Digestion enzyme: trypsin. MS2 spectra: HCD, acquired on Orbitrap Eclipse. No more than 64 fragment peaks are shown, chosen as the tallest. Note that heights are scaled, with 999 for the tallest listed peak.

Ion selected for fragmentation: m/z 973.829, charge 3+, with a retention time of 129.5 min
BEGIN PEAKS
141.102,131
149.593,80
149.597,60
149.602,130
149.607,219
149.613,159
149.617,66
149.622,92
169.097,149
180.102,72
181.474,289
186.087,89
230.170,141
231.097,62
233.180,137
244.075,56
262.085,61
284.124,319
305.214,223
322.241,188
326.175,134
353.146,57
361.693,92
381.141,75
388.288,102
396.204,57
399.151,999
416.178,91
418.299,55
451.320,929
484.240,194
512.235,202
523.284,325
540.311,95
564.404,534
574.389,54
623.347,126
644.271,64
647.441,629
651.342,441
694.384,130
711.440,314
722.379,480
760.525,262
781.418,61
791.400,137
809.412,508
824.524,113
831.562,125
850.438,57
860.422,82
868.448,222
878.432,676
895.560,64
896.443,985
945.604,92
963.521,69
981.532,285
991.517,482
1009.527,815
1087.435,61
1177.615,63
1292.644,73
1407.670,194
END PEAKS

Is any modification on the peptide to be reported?
Yes, namely a TMTpro tag on the N-terminus, dioxidation on W1, carbamidomethylation on C12, oxidation on M18 and a TMTpro tag on K20.

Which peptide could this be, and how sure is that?
- (tmtpro)-W(diox)QASSLPADDLC(cam)TENAIM(ox)LK(tmtpro) - probable

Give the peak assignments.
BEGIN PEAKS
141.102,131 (internal-PA-CO)
149.593,80 (none)
149.597,60 (none)
149.602,130 (none)
149.607,219 (none)
149.613,159 (none)
149.617,66 (none)
149.622,92 (none)
169.097,149 (internal-PA)
180.102,72 (none)
181.474,289 (none)
186.087,89 (internal-NA)
230.170,141 (none)
231.097,62 (internal-TE)
233.180,137 (none)
244.075,56 (internal-C(cam)T-H2O)
262.085,61 (internal-C(cam)T)
284.124,319 (internal-PAD)
305.214,223 (cleaved tag)
322.241,188 (none)
326.175,134 (none)
353.146,57 (none)
361.693,92 (none)
381.141,75 (none)
388.288,102 (none)
396.204,57 (none)
399.151,999 (internal-PADD)
416.178,91 (internal-TENA)
418.299,55 (none)
451.320,929 (y1)
484.240,194 (none)
512.235,202 (internal-PADDL)
523.284,325 (b1)
540.311,95 (none)
564.404,534 (y2)
574.389,54 (none)
623.347,126 (a2)
644.271,64 (none)
647.441,629 (y3-CH4SO)
651.342,441 (b2)
694.384,130 (a3)
711.440,314 (y3)
722.379,480 (b3)
760.525,262 (y4-CH4SO)
781.418,61 (a4)
791.400,137 (b4-H2O)
809.412,508 (b4)
824.524,113 (y4)
831.562,125 (y5-CH4SO)
850.438,57 (none)
860.422,82 (none)
868.448,222 (a5)
878.432,676 (b5-H2O)
895.560,64 (y5)
896.443,985 (b5)
945.604,92 (y6-CH4SO)
963.521,69 (none)
981.532,285 (a6)
991.517,482 (b6-H2O)
1009.527,815 (b6)
1087.435,61 (none)
1177.615,63 (b8)
1292.644,73 (b9)
1407.670,194 (b10)
END PEAKS

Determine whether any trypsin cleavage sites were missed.
None.

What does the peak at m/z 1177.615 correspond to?
The signal at m/z 1177.615 corresponds to b8, namely the first 8 residues (WQASSLPA), charge 1+.

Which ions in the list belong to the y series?
y1, y2, y3, y4 and y5.